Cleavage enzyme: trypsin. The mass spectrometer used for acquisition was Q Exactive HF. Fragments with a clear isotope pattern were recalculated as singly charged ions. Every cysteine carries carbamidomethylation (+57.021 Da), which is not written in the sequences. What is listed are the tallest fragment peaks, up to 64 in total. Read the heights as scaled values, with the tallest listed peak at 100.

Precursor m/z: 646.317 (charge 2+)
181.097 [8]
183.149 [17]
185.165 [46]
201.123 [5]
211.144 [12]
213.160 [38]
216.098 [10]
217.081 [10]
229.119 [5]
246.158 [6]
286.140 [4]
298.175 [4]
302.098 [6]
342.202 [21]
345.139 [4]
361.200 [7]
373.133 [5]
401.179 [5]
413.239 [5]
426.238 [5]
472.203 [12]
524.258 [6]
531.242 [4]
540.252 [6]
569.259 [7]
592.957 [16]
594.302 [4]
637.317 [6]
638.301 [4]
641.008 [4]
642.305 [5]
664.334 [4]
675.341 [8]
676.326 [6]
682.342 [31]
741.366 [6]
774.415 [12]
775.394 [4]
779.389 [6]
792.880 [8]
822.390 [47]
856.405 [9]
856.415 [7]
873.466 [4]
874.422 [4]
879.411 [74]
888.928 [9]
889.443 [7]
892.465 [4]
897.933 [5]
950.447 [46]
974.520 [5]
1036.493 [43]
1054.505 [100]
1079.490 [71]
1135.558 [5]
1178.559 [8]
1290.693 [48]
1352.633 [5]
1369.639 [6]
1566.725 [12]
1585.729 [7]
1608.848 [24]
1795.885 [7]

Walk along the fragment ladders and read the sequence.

Precursor neutral mass is 1290.619 Da (m/z 646.317, charge state 2+).

Take water plus a proton (19.018) as the start and read the y series from the C-terminus:
y2 361.200: +342.182 = a gap, perhaps R + W
y3 524.258: +163.058 = Y
y4 638.301: +114.043 = N
y6 822.390: +184.089 = a gap, perhaps P + S
y7 879.411: +57.021 = G
y8 950.447: +71.036 = A
y9 1079.490: +129.043 = E
y10 1178.559: +99.069 = V
Step from the last y ion to MH+: 113.07 = L/I

b ions: N-terminus first, starting mass one proton (1.007):
b2 213.160: +212.153 = a gap, perhaps L/I + V
b3 342.202: +129.042 = E
b4 413.239: +71.037 = A

What the steps support is LVEAG[184.089 Da]NY[342.182 Da]; they leave the rest open. Each L may be isoleucine.

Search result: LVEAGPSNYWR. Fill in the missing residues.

184.089: PS, 184.085 by calculation
342.182: WR, 342.180 by calculation
Peptide mass: 1290.636 Da (calculated).

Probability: 90%
Fragment matches: 879.41 [y7], 1079.49 [y9], 822.39 [y6], 950.45 [y8], 185.17 [a2], 213.16 [b2], 342.20 [b3], 1178.56 [y10], 361.20 [y2], 637.32 [prec-H2O²⁺], 540.25 [y9²⁺], 524.26 [y3], 413.24 [b4], 201.12 [internal-VE-CO], 229.12 [internal-VE], 638.30 [y4], 531.24 [y9-H2O²⁺]